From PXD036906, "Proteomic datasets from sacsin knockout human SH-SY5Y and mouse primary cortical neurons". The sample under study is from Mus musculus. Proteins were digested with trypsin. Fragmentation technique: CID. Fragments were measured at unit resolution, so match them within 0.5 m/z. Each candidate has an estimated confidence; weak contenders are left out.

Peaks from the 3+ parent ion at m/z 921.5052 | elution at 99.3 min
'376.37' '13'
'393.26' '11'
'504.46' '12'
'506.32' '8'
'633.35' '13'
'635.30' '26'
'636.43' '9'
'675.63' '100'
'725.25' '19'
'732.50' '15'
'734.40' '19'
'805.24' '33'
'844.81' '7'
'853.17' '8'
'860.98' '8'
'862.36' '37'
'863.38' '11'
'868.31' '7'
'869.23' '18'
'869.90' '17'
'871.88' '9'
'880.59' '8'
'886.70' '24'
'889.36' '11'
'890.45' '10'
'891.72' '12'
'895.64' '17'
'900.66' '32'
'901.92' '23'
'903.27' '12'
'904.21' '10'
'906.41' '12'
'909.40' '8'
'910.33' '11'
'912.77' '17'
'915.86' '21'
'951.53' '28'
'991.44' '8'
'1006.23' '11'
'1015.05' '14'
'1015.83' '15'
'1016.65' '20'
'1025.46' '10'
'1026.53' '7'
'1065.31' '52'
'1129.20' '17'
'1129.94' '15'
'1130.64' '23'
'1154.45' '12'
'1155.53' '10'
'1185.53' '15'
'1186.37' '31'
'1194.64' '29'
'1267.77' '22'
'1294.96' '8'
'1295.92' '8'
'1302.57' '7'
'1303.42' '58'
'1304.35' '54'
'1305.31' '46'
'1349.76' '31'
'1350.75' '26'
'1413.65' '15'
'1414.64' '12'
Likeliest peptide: (+229.16)-YLEVQYEC(+57.02)VPYK(+229.16)VEQK(+229.16) [0.99]
Modifications: a TMT 6/10/11-plex tag on the N-terminus, carbamidomethylation on C8, a TMT 6/10/11-plex tag on K12 and a TMT 6/10/11-plex tag on K16 | Molecular formula: C119[13C]12H203N24[15N]3O35S | Mass error: -1.1 ppm | Matched intensity: 41% | Bond coverage: 13 of 15 | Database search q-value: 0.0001 | From protein: Adhesion G protein-coupled receptor L3 (Adgrl3, Q80TS3) | Location: 184-199 | Protein's organism: Mus musculus | Observed mass: 2761.494 Da | Order not fixed by the main ion series: P10-K12
Annotation:
| m/z | ion |
|---|---|
| 376.37 | y1 |
| 393.26 | b1 |
| 504.46 | y2 |
| 506.32 | b2 |
| 633.35 | y3 |
| 635.30 | b3 |
| 636.43 | b3 isotope |
| 675.63 | y7 2+ |
| 725.25 | y8 2+ |
| 732.50 | y4 |
| 734.40 | b4 |
| 805.24 | y9 2+ |
| 862.36 | b5 |
| 863.38 | b5 isotope |
| 869.90 | y10 2+ |
| 1015.05 | y12 2+ |
| 1025.46 | b6 |
| 1026.53 | b6 isotope |
| 1129.20 | y14 2+ |
| 1129.94 | b14 2+ |
| 1154.45 | b7 |
| 1155.53 | b7 isotope |
| 1349.76 | y7 |
| 1350.75 | y7 isotope |
| 1413.65 | b9 |
| 1414.64 | b9 isotope |